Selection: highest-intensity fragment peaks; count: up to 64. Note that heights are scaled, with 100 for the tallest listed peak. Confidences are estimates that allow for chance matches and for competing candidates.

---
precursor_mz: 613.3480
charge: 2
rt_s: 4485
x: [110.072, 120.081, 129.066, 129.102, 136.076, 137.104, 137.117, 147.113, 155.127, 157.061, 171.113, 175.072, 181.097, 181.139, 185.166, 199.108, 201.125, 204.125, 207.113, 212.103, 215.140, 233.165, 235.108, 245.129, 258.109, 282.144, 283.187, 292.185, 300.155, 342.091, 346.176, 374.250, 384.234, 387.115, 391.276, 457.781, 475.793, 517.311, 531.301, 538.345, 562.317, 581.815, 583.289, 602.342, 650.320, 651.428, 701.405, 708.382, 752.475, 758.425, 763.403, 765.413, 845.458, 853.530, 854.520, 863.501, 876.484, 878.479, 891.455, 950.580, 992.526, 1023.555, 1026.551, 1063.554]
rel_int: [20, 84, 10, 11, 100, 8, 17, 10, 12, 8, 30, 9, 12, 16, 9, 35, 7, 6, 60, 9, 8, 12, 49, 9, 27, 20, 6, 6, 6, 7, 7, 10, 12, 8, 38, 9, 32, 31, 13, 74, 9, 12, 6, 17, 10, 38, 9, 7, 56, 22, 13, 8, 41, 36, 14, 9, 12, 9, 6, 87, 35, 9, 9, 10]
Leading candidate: SSTPTTIFPIR[Label:13C(6)] (0.99)
Modifications: a heavy SILAC label on R11; Formula: C49[13C]6H90N14O17; Precursor error: +0.4 ppm; Backbone bonds with an ion: 8 of 10; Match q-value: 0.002; Order not fixed by the main ion series: P9-I10
Ions assigned:
181.139: y(1)
391.276: y(3)
538.345: y(4)
651.428: y(5)
752.475: y(6)
853.530: y(7)
950.580: y(8)
475.793: y(8)²⁺
175.072: b(2)
374.250: y(3)-NH3
517.311: y(9)-H2O²⁺
157.061: b(2)-H2O
258.109: b(3)-H2O
171.113: internal-TP-CO
181.097: internal-TP-H2O
199.108: internal-TP
215.140: internal-TI
245.129: internal-FP
282.144: internal-TPT-H2O
300.155: internal-TPT
120.081: imm F

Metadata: Sample source (organism): Homo sapiens. The sample: strain: SNU-1; material: cells; health: stomach cancer; fraction: fraction 7. Protein digestion was performed with trypsin. Acquired on Q Exactive with HCD.